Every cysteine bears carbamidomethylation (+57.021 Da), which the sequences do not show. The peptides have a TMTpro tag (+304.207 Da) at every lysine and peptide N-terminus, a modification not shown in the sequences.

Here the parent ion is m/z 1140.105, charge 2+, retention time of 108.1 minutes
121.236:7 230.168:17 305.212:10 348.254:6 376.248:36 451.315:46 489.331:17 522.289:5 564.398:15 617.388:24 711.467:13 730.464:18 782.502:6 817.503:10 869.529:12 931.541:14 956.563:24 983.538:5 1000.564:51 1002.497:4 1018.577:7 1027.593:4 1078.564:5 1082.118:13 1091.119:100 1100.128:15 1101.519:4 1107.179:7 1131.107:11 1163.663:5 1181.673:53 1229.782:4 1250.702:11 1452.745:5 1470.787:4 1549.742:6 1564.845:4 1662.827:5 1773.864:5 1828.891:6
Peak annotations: 1091.119: precursor-H3PO4(2+), 1181.673: y9, 1000.564: b7-H3PO4, 451.315: y1, 376.248: b1, 617.388: b3, 956.563: y6, 730.464: b4, 489.331: b2, 564.398: y2, 931.541: b6, 711.467: y3, 869.529: y5, 1250.702: y10-H3PO4, 1131.107: precursor-H2O(2+), 305.212: tag ion, 817.503: b5, 782.502: y4, 348.254: a1, 1549.742: y12, 1828.891: b15, 1163.663: y9-H2O, 1773.864: y14-NH3, 1662.827: y13, 1027.593: y7, 1564.845: y13-H3PO4
Interpretation: ALQLSNS(ph)PGASSAFLK (secure)
Mods: phosphorylation on S7 | Elemental formula: C86[13C]14H166N21[15N]4O32P | Bonds covered: 14 of 15 | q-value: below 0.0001 | Protein: A-kinase anchor protein 13 (AKAP13, Q12802) | Species: Homo sapiens | Measured neutral mass: 2278.195 Da

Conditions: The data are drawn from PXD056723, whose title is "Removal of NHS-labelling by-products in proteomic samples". Species in the dataset: Homo sapiens and Bos taurus. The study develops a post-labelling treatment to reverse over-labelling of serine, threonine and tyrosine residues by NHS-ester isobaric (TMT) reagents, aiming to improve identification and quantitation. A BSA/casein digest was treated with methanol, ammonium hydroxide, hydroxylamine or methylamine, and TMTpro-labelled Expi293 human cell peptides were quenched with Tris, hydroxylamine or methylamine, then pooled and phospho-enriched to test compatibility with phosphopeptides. Sample conditions: strain: Expi293; material: cell line tryptic peptides; treatment: pooled quench conditions; extract: phosphopeptide enriched (Zr IMAC); pooled channels: Tris, hydroxylamine, methylamine quench. The proteins underwent trypsin digestion. Spectra from Orbitrap Ascend, fragmentation method HCD.